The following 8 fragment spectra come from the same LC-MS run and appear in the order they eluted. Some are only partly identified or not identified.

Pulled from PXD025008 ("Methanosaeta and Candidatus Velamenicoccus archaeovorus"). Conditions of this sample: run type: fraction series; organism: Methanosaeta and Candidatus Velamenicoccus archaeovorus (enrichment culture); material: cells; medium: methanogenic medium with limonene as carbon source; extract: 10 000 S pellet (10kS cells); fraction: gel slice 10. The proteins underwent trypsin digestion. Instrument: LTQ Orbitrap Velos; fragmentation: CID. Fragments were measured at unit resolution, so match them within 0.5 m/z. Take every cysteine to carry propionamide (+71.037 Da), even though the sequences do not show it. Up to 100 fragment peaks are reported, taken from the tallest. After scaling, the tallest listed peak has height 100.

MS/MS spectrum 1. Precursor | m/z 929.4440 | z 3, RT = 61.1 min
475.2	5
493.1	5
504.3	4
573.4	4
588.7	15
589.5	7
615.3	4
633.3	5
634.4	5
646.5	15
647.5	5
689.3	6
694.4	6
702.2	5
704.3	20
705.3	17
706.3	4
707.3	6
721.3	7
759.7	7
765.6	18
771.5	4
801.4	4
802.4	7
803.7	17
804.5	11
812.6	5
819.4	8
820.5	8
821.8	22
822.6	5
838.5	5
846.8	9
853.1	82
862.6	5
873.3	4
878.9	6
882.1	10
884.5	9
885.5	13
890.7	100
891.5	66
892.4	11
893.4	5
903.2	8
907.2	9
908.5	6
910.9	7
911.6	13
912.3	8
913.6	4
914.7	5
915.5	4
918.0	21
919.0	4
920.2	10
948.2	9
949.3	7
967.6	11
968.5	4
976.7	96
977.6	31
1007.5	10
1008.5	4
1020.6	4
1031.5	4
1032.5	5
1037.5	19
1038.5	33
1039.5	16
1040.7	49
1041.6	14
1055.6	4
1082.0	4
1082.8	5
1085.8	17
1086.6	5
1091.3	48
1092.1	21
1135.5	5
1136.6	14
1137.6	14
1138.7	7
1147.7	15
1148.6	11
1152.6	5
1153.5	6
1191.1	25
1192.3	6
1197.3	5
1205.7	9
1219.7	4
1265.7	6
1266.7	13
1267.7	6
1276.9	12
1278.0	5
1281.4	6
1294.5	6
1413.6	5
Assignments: [(721.3, "y6"), (1020.6, "y9 +ISV"), (646.5, "y11++ +DR"), (890.7, "y16++"), (948.2, "y17++ +D"), (976.7, "y18++ +G"), (1040.7, "y19++ +K"), (1091.3, "y20++ +T"), (1147.7, "y21++ +L"), (765.6, "y21+++"), (493.1, "b4"), (707.3, "b6 +LT"), (1007.5, "b9 +KGD"), (704.3, "y6-NH3"), (967.6, "y18-H2O++"), (475.2, "b4-H2O"), (853.1, "y23+++ or y15-H2O++"), (1008.5, "b9 iso1")]
Proposed peptides:
1) N(deam)DFDLTKGDGTSNEDRISVFNSVVR (0.85)
Formula: C117H184N34O45; Calculated mass: 2785.3155 Da; Mass error: -1.9 ppm

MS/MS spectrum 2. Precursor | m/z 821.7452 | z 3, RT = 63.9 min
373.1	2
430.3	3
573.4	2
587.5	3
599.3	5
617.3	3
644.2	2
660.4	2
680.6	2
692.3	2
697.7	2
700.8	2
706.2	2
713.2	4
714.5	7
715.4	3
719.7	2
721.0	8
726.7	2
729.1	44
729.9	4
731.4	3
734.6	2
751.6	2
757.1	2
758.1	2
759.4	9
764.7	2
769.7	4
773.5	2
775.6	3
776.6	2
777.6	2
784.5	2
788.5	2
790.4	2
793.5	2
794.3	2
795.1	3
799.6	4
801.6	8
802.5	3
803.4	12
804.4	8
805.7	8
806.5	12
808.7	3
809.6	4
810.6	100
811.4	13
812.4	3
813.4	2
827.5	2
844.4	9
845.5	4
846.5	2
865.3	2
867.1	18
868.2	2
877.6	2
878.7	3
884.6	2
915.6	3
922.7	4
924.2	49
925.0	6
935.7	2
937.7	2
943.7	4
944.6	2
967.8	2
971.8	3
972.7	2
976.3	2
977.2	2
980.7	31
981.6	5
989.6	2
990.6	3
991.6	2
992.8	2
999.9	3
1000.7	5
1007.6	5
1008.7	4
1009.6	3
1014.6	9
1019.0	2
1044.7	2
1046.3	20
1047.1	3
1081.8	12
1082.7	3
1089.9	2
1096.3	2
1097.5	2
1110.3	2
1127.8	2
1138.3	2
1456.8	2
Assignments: [(430.3, "y4"), (773.5, "y7 +IMV"), (1456.8, "y13"), (729.1, "y13++"), (810.6, "y14++ +Y"), (867.1, "y15++ +I"), (924.2, "y16++ +N"), (980.7, "y17++ +L"), (1046.3, "y18++ +M"), (1081.8, "y19++ +A"), (1138.3, "y20++ +L"), (759.4, "y20+++"), (617.3, "b6"), (731.4, "b7 +N"), (844.4, "b8 +I"), (1007.6, "b9 +Y"), (801.6, "y14-H2O++"), (845.5, "b8 iso1"), (1008.7, "b9 iso1")]
Proposed peptides:
1) TSLAMLNIYPYNN(deam)GHIMVAPSR (0.95)
Formula: C109H171N29O32S2; Calculated mass: 2462.2086 Da; Mass error: +2.1 ppm

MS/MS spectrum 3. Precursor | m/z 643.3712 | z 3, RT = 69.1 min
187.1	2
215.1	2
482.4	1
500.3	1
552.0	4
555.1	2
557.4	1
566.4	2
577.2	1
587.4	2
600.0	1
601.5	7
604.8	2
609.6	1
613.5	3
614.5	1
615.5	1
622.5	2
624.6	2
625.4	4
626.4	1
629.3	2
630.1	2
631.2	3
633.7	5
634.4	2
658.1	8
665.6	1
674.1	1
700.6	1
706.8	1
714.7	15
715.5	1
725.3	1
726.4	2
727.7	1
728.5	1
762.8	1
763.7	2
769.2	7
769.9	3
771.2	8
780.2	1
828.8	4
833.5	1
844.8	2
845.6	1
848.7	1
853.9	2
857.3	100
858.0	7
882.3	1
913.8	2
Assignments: [(552.0, "y10++"), (601.5, "y11++ +V"), (658.1, "y12++ +I"), (714.7, "y13++ +L"), (771.2, "y14++ +I"), (828.8, "y15++ +D"), (857.3, "y16++ +G"), (613.5, "b6"), (614.5, "b6 iso1")]
Proposed peptides:
1) TLGDILIVGLNSDVSVRR at M+1 (0.99)
Formula: C83H147N25O27; Calculated mass: 1926.0898 Da

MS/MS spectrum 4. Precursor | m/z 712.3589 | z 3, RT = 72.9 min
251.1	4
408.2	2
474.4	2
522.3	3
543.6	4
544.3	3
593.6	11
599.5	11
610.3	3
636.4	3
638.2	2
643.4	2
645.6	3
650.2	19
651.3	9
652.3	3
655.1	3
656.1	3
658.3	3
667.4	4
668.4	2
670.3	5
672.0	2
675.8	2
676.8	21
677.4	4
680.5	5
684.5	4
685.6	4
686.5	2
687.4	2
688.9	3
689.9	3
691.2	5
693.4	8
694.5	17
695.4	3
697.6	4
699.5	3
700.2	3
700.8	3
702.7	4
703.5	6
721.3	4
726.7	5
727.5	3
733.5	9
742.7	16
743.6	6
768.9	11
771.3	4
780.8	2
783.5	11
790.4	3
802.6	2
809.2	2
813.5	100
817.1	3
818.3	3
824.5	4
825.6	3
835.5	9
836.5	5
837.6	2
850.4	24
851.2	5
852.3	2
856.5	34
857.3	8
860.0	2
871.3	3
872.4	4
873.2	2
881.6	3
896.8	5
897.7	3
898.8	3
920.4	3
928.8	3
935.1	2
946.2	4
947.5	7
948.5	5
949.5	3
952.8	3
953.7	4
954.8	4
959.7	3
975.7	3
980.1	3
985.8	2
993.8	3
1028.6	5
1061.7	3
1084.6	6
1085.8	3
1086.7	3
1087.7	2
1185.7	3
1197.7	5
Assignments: [(522.3, "y4"), (721.3, "y7 +AGA"), (835.5, "y8 +N"), (1086.7, "b10"), (1185.7, "b11 +V"), (593.6, "b11++"), (742.7, "b14++ +LNA"), (733.5, "b14-H2O++"), (650.2, "b12++ or y6"), (836.5, "y8 iso1"), (1087.7, "b10 iso1")]
Proposed peptides:
1) AIGEDKLMDIVLNAGAEDMK at M+2 (0.99)
Formula: C90H153N23O32S2; Calculated mass: 2132.0493 Da

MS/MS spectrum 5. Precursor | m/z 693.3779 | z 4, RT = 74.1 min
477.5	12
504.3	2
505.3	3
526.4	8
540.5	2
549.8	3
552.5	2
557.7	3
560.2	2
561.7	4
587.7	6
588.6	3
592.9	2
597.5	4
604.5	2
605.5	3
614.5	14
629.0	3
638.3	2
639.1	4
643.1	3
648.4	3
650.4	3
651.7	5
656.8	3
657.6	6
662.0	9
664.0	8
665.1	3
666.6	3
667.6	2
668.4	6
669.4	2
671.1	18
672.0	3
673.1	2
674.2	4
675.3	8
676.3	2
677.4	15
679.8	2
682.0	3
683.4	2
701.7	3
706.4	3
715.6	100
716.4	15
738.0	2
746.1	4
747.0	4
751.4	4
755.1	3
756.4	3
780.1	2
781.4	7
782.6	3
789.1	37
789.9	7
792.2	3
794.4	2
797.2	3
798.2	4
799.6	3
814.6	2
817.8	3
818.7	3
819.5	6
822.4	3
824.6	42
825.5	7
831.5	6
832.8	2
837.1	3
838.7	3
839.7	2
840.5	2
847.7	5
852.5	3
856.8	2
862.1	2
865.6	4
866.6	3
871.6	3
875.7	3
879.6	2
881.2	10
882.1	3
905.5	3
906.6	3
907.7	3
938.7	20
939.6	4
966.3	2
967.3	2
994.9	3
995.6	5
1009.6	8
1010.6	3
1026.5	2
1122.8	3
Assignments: [(657.6, "y6"), (756.4, "y7 +V"), (715.6, "y14++"), (477.5, "y14+++"), (789.1, "y15++ +M(ox)"), (824.6, "y16++ +A"), (881.2, "y17++ +I"), (938.7, "y18++ +D"), (664.0, "y19+++ +L"), (668.4, "b6"), (781.4, "b7 +I"), (1009.6, "b9 +LD"), (1122.8, "b10 +I"), (671.1, "b12++ +AM(ox)"), (662.0, "b12-H2O++"), (669.4, "b6 iso1"), (782.6, "b7 iso1"), (1010.6, "b9 iso1")]
Proposed peptides:
1) KTPDLIILDIAM(ox)PGMDGSEVAGILRK at M+1 (0.99)
Formula: C121H209N31O38S2; Calculated mass: 2768.4816 Da

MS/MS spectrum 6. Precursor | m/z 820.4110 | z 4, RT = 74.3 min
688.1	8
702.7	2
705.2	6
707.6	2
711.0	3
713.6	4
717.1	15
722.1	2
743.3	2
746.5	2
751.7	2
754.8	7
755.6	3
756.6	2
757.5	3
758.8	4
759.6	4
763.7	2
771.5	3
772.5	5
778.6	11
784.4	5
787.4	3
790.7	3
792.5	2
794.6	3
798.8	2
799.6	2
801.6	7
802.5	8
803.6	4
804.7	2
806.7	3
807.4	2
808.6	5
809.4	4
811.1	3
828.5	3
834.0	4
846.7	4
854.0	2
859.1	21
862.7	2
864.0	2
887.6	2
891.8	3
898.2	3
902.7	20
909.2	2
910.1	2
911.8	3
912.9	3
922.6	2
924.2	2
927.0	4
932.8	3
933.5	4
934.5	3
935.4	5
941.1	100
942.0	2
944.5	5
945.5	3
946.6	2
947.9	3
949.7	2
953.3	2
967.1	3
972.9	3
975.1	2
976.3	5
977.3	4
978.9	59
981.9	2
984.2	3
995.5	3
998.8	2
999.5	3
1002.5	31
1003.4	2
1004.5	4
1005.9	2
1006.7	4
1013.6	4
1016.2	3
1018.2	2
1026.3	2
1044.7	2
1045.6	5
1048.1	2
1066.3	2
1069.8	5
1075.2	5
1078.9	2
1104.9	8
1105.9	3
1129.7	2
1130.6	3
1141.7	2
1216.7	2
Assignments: [(933.5, "y9"), (1004.5, "y10 +A"), (717.1, "y22+++"), (778.6, "y24+++ +AI"), (859.1, "y26+++ +LQ"), (902.7, "y27+++ +M"), (941.1, "y28+++ +D"), (978.9, "y29+++ +L"), (1002.5, "y30+++ +A")]
Proposed peptides:
1) GSEALDMLQAISSGHDGALAVLHASSPSDVVSR at M+1 (0.95)
Formula: C137H225N41O50S; Calculated mass: 3276.6045 Da

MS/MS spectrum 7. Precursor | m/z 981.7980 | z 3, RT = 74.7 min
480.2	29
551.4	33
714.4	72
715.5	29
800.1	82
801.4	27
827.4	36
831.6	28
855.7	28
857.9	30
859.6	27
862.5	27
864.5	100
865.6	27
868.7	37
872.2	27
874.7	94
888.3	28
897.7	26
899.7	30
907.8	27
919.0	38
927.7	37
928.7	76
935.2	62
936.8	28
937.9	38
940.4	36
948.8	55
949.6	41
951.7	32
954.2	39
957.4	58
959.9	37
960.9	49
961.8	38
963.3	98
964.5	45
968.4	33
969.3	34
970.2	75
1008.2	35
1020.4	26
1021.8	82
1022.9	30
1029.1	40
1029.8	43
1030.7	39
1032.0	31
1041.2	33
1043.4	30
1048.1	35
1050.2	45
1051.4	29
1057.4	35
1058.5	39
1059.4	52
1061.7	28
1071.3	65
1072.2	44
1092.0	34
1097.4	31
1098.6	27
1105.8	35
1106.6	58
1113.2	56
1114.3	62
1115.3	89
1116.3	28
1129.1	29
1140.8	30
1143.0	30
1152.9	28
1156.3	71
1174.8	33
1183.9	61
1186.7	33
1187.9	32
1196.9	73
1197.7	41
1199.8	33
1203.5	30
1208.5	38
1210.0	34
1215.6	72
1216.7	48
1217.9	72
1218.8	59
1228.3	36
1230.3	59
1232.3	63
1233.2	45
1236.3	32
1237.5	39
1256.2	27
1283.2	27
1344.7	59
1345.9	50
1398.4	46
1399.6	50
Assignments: [(480.2, "y4"), (551.4, "y5 +A"), (714.4, "y6 +Y"), (827.4, "y7 +L"), (928.7, "y8 +T"), (1215.6, "y10 +WT"), (1344.7, "y11 +E"), (1228.3, "y22++"), (1043.4, "b9"), (800.1, "b15++"), (864.5, "b16++ +E"), (957.4, "b17++ +W"), (1008.2, "b18++ +T"), (1058.5, "b19++ +T"), (1115.3, "b20++ +L"), (1232.3, "b22++ +YA"), (715.5, "y6 iso1"), (1216.7, "y10 iso1"), (1345.9, "y11 iso1")]
Proposed peptides:
1) DTRN(deam)NLQEAAAGENLEWTTLYADFAK at M+1 (0.45)
2) DTRNN(deam)LQEAAAGENLEWTTLYADFAK at M+1 (0.40)

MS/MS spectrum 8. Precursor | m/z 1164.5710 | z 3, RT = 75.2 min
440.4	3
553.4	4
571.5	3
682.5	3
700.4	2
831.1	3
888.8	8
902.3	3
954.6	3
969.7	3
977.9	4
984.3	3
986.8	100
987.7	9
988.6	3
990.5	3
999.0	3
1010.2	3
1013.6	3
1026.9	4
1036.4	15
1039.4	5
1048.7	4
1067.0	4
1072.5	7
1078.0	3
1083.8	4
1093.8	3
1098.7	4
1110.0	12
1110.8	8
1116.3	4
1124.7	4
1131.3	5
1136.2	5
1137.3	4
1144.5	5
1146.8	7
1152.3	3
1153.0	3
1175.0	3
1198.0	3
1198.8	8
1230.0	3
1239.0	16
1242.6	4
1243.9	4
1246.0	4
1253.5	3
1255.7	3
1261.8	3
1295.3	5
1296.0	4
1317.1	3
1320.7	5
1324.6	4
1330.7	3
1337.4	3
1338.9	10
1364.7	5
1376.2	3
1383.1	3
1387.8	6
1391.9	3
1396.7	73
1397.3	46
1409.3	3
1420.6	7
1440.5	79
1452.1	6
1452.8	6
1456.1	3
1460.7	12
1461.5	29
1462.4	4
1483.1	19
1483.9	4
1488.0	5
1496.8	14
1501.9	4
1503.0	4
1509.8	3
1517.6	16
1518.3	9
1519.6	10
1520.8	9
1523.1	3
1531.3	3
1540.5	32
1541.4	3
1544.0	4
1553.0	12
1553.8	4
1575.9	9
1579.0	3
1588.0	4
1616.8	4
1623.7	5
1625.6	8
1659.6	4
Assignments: [(969.7, "y9"), (1098.7, "y10 +E"), (1261.8, "y11 +Y"), (888.8, "y15++"), (986.8, "y17++ +PV"), (1036.4, "y18++ +V"), (1110.0, "y19++ +F"), (1239.0, "y21++ +EE"), (1338.9, "y23++ +SL"), (1396.7, "y24++ +D"), (1461.5, "y25++ +E"), (1517.6, "y26++ +I"), (1553.0, "y27++ +A"), (700.4, "b6"), (902.3, "b8 +DS"), (1144.5, "b10 +LE"), (1420.6, "b12 +EF"), (1519.6, "b13 +V"), (1616.8, "b14 +P")]
Proposed peptides:
1) EEQAIEDSLEEFVPVDRN(deam)EYEQIVQAIAAR (0.80)
2) EEQAIEDSLEEFVPVDRNEYEQIVQAIAAR at M+1 (0.10)
Either deamidation, or the instrument picked a heavier isotope.